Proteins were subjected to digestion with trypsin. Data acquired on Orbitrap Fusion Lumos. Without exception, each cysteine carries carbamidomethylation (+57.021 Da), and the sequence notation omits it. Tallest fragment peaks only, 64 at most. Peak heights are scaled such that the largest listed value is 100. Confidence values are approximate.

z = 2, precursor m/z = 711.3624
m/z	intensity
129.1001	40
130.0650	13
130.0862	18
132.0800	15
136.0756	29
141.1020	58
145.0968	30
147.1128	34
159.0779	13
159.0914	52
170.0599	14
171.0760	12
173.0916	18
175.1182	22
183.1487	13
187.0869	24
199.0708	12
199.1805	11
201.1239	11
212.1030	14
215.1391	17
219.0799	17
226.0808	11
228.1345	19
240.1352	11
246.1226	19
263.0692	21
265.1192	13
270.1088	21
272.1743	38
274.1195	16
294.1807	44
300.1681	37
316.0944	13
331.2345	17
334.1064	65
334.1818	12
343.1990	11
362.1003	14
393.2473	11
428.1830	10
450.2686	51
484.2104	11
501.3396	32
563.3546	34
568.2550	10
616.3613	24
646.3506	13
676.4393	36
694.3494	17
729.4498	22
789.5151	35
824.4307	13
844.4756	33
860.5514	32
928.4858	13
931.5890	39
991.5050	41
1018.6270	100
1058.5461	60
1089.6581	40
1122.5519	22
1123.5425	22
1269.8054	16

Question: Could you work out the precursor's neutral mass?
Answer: Mass (neutral) 1420.710 Da, computed as (m/z − 1.00728) × 2.

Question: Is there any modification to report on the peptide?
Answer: The answer is yes: oxidation on M4.

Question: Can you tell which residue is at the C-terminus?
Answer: Lysine [K].

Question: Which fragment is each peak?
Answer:
* 147.1128 = y1+ +K
* 331.2345 = y3+ +LA
* 501.3396 = y5+ +GL
* 616.3613 = y6+ +D
* 729.4498 = y7+ +I
* 844.4756 = y8+ +D
* 991.5050 = y9+ +M(ox)
* 1122.5519 = y10+ +M
* 300.1681 = b2+ +IW
* 130.0862 = y1-NH3+
* 201.1239 = y2-NH3+
* 272.1743 = a2+
* 159.0914 = Imm-W

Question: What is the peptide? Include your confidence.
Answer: IWMM(ox)DIDGLLAK
Assignment confidence: 98%
Probable second peptide in the scan: ADM(ox)ASAAILLGVFK (2+, m/z 711.89): y2+ 294.1807, b3+ 334.1064, y3+ 393.2473, y4+ 450.2686, y5+ 563.3546, y6+ 676.4393, y10+ 1018.6270, y11+ 1089.6581